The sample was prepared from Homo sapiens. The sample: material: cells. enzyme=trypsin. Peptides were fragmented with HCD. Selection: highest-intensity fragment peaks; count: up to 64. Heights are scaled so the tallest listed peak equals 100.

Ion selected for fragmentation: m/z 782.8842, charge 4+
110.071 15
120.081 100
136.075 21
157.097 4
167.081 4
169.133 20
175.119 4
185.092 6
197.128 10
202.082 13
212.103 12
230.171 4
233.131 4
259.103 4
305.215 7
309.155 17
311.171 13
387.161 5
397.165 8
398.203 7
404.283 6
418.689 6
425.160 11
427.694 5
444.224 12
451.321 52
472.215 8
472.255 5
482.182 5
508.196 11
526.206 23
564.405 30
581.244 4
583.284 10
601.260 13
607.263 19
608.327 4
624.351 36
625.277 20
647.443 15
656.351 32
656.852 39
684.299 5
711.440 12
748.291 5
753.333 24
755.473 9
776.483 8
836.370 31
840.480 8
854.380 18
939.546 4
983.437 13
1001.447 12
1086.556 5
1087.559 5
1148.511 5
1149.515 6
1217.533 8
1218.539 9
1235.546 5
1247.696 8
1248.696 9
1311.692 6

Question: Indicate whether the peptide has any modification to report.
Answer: Yes, this peptide has acetylation on the N-terminus, oxidation on M22 and a TMTpro tag on K24.

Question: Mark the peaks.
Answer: 451.321 y1 +K[TMTpro] | 564.405 y2 +L | 711.440 y3 +M[Oxidation] | 840.480 y4 +E | 1311.692 y8 | 656.351 y8^2 | 425.160 b3 +[Acetyl]-MNH | 526.206 b4 +T | 625.277 b5 +V | 753.333 b6 +Q | 854.380 b7 +T | 427.694 b7^2 | 1001.447 b8 +F | 1148.511 b9 +F | 1235.546 b10 +S | 647.443 y3-64 | 776.483 y4-64 | 939.546 y5-64 | 1247.696 y8-64 | 624.351 y8-64^2 | 508.196 b4-18 | 607.263 b5-18 | 836.370 b7-18 | 418.689 b7-18^2 | 983.437 b8-18 | 1217.533 b10-18 | 397.165 a3 | 157.097 int. SP-28 | 167.081 int. SP-18 | 169.133 int. PV-28 | 185.092 int. SP | 197.128 int. PV | 202.082 int. NS | 212.103 int. PN | 259.103 int. NSG | 309.155 int. PPN | 311.171 int. PVN | 387.161 int. NSGQ | 398.203 int. SPVN | 472.215 int. PPNY | 583.284 int. PVNSGQ | 601.260 int. PPNYE | 748.291 int. PPNYEM[Oxidation] | 110.071 imm(H) | 120.081 imm(F) | 136.075 imm(Y) | 305.215 cleaved tag | 656.852 y8^2 iso1 | 1149.515 b9 iso1 | 1218.539 b10-18 iso1 | 1248.696 y8-64 iso1

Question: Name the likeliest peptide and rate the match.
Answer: [Acetyl]-MNHTVQTFFSPVNSGQPPNYEM[Oxidation]LK[TMTpro] (99%)